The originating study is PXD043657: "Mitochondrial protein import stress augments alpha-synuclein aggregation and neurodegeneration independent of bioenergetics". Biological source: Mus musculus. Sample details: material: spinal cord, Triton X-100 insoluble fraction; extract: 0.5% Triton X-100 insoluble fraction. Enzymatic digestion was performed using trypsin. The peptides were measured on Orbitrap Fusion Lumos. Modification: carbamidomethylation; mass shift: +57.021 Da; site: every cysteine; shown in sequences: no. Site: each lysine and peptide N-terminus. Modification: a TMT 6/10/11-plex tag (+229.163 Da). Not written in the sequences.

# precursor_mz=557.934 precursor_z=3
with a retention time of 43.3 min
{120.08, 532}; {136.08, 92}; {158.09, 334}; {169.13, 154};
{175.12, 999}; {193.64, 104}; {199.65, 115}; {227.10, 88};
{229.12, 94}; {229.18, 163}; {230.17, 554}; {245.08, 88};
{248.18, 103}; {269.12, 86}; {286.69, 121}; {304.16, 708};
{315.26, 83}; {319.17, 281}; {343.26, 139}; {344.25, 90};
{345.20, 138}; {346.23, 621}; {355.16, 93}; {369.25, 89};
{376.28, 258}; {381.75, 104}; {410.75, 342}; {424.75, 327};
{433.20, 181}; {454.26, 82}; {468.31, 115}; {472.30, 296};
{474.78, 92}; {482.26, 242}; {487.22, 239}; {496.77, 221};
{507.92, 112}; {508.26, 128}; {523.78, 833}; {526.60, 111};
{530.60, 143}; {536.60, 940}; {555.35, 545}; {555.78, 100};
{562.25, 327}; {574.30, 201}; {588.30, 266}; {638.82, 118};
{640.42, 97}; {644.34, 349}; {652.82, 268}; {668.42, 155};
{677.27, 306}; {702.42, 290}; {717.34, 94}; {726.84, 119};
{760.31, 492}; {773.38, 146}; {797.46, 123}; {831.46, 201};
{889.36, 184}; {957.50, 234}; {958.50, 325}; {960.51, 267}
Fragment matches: 175.12 -> y(1), 536.60 -> precursor-CH4SO^3, 304.16 -> y(2), 230.17 -> whole tag, 555.35 -> b(3)-NH3, 120.08 -> imm. F, 760.31 -> y(6)-CH4SO, 158.09 -> y(1)-NH3, 562.25 -> y(4), 424.75 -> b(5)^2, 677.27 -> y(5), 702.42 -> b(4)-NH3, 831.46 -> b(5)-NH3, 889.36 -> y(7)-CH4SO, 433.20 -> y(3), 286.69 -> b(3)^2, 468.31 -> b(2)-NH3, 193.64 -> b(1)^2, 555.78 -> b(7)^2
Proposed peptides:
  RVSFEM(ox)DEEER - 99%
Molecular formula: C66[13C]4H111N18[15N]O26S
Theoretical neutral mass: 1670.7773 Da
Backbone bonds with an ion: 8 of 10
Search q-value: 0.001
Organism: Mus musculus
Precursor neutral mass: 1670.780 Da
Order not shown by the fragments: V2-S3, F4-E5
Probable co-eluting peptide: IEPVEGSR (2+), giving 319.17 -> y(3), 472.30 -> b(2), 644.34 -> y(6), 668.42 -> b(4), 773.38 -> y(7), 797.46 -> b(5)